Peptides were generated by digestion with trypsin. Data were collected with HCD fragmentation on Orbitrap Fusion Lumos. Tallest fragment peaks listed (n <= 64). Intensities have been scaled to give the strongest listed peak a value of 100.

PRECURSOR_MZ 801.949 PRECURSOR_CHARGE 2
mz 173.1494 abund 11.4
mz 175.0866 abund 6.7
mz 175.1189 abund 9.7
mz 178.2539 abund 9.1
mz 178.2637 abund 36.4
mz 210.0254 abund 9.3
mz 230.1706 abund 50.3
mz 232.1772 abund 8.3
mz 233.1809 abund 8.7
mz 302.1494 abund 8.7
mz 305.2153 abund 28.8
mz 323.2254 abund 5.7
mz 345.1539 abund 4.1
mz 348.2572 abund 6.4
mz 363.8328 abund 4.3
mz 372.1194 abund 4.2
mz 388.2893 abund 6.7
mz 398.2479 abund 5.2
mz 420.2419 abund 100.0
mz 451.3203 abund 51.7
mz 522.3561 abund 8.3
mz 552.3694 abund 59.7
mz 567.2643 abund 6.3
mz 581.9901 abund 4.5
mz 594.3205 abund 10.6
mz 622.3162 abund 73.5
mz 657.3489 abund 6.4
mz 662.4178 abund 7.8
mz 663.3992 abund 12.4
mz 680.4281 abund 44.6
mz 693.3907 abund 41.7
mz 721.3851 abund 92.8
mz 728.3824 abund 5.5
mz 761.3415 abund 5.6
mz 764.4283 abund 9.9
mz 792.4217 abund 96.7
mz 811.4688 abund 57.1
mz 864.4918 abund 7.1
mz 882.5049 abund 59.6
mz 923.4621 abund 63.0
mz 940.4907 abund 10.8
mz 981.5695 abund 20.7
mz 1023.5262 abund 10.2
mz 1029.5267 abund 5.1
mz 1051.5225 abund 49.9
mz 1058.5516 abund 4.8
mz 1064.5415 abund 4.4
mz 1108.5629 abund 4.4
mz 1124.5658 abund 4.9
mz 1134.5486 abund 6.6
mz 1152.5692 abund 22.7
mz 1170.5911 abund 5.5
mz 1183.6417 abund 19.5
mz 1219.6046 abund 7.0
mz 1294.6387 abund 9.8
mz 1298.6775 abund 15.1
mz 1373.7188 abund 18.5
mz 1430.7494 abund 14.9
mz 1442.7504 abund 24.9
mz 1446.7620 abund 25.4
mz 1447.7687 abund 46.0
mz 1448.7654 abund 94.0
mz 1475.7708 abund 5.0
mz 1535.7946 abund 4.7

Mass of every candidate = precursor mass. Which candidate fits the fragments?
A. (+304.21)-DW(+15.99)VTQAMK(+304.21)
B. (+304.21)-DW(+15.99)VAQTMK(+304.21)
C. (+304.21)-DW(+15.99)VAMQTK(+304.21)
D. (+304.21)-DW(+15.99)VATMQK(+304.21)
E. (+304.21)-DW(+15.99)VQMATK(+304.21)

(+304.21)-DW(+15.99)VAMQTK(+304.21), labeled C.

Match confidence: 90%
Fragment annotation:
302.1494	W(+15.99)V internal
305.2153	cleaved tag
420.2419	b1
451.3203	y1
552.3694	y2
594.3205	a2
622.3162	b2
662.4178	y3-H2O
663.3992	y3-NH3
680.4281	y3
693.3907	a3
721.3851	b3
764.4283	a4
792.4217	b4
811.4688	y4
864.4918	y5-H2O
882.5049	y5
923.4621	b5
981.5695	y6
1023.5262	a6
1051.5225	b6
1134.5486	b7-H2O
1152.5692	b7
1183.6417	y7